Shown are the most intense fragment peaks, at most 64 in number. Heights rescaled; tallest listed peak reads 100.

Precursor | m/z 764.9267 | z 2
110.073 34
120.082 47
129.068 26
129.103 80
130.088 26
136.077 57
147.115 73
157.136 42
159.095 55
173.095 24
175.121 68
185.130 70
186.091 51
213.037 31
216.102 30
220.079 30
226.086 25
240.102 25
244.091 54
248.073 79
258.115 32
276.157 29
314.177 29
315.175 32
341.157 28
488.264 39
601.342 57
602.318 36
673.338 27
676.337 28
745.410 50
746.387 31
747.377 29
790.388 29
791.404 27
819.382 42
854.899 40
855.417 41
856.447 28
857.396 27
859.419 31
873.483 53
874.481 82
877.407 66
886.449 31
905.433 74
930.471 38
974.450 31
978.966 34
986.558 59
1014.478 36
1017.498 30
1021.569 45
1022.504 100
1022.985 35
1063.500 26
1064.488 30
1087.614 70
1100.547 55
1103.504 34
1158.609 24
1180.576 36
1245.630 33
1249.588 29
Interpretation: IAEQTLQENLIEK
Assignment confidence: very strong, 99%
Mods: none | Formula: C66H113N17O24 | Calculated mass: 1527.8144 Da | Precursor error: +16.0 ppm | Intensity explained: 23% | Protein: Telomere-associated protein RIF1 (RIF1, Q5UIP0) | Species: Homo sapiens
Interpreted peaks: y1-H2O at 129.103; y1 at 147.115; y9 at 1087.614; b2 at 185.130; y8 at 986.558; y7 at 873.483; y6 at 745.410; a2 at 157.136; y2 at 276.157; b3 at 314.177; y7-NH3 at 856.447; y1-NH3 at 130.088

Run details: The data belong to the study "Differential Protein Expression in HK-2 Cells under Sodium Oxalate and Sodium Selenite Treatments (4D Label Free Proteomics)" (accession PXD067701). Origin (species): Homo sapiens. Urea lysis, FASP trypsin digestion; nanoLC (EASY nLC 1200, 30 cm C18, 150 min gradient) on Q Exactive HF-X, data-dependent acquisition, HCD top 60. Conditions of this sample: strain: HK-2; material: cells. Proteins were subjected to digestion with trypsin. The experiment used HCD for fragmentation.